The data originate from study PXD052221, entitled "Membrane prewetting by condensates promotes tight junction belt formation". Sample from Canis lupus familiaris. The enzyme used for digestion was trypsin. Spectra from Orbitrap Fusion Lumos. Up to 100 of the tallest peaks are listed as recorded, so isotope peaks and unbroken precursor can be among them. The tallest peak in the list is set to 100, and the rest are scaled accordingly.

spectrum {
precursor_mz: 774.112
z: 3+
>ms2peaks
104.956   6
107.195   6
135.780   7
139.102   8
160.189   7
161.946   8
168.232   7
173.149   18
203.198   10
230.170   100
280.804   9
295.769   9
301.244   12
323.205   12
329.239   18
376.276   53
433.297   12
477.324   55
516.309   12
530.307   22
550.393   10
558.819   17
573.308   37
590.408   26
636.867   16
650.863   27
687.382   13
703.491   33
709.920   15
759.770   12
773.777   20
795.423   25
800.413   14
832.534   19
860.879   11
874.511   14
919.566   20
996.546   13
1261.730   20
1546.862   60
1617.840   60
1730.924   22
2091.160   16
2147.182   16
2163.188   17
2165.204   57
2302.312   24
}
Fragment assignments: 230.170 (intact tag), 1617.840 (b11), 477.324 (y2), 376.276 (y1), 573.308 (b3), 703.491 (y4), 650.863 (b8^2+), 590.408 (y3), 530.307 (b5^2+), 1730.924 (b12), 919.566 (y6), 1261.730 (y10), 832.534 (y5), 329.239 (b1), 558.819 (b6^2+), 874.511 (y12^2+), 800.413 (b11-H2O^2+), 996.546 (y14^2+), 301.244 (a1)
Peptide: [TMT6plex]-VEDK[TMT6plex]EGPSTSELITK[TMT6plex] - 0.99
Formula: C93[13C]12H177N20[15N]3O34 | Backbone bonds with an ion: 11 of 14 | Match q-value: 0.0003 | Protein's organism: Canis lupus | Order taken from the database: E2-D3, K4-E5, P7-S8